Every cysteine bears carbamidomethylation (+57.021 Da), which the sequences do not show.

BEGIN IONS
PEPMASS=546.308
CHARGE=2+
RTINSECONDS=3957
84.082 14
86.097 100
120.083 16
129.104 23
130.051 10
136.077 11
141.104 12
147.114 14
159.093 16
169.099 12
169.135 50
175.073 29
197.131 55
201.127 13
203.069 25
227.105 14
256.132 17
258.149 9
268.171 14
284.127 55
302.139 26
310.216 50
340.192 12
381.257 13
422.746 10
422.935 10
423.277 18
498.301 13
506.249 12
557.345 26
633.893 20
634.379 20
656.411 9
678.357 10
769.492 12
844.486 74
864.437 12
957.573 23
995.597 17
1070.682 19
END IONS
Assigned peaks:
immonium L/I 86.097
Plausible peptides:
1. TRRSDTSLR | 35%
Measured neutral mass: 1090.601 Da

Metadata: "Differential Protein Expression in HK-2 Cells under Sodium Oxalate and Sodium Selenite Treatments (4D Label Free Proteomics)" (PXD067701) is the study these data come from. The sample was sourced from Homo sapiens. The sample: strain: HK-2; material: cells. Proteolysis was carried out with trypsin. The measurements used Q Exactive as the mass spectrometer and HCD for fragmentation.